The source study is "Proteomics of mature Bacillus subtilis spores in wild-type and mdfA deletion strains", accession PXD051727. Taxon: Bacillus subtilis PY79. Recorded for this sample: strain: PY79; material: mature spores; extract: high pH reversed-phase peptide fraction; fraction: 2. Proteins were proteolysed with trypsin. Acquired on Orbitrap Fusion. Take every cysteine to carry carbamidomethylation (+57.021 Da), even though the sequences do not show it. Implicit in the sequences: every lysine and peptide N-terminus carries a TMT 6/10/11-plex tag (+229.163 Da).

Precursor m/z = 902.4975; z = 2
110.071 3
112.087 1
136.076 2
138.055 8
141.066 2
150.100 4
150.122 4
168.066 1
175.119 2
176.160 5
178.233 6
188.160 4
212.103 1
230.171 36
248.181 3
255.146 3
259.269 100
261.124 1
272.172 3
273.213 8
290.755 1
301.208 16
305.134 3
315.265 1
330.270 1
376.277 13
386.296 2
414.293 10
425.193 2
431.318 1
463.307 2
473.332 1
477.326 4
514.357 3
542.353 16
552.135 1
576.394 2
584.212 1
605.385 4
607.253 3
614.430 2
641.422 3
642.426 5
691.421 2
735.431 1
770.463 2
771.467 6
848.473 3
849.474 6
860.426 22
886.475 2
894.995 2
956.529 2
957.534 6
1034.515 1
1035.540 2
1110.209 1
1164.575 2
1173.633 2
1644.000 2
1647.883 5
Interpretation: ALQVEADNEQTK - confident
Elemental formula: C71[13C]8H132N18[15N]2O27
Calculated mass: 1802.9780 Da
Cleavages seen: 9 of 11
Taxon: Bacillus subtilis
Measured neutral mass: 1802.980 Da
Residues the ladder does not order: A6-D7, N8-E9
Assignments:
110.071 3 ?
112.087 1 ?
136.076 2 ?
138.055 8 ?
141.066 2 ?
150.100 4 ?
150.122 4 ?
168.066 1 ?
175.119 2 ?
176.160 5 ?
178.233 6 ?
188.160 4 ?
212.103 1 ?
230.171 36 whole tag
248.181 3 ?
255.146 3 ?
259.269 100 ?
261.124 1 ?
272.172 3 ?
273.213 8 a1
290.755 1 ?
301.208 16 b1
305.134 3 ?
315.265 1 ?
330.270 1 ?
376.277 13 y1
386.296 2 a2
414.293 10 b2
425.193 2 ?
431.318 1 ?
463.307 2 ?
473.332 1 ?
477.326 4 y2
514.357 3 a3
542.353 16 b3
552.135 1 ?
576.394 2 ?
584.212 1 ?
605.385 4 y3
607.253 3 ?
614.430 2 ?
641.422 3 b4
642.426 5 ?
691.421 2 ?
735.431 1 ?
770.463 2 b5
771.467 6 ?
848.473 3 y5
849.474 6 ?
860.426 22 ?
886.475 2 ?
894.995 2 ?
956.529 2 b7
957.534 6 ?
1034.515 1 ?
1035.540 2 ?
1110.209 1 ?
1164.575 2 ?
1173.633 2 ?
1644.000 2 ?
1647.883 5 ?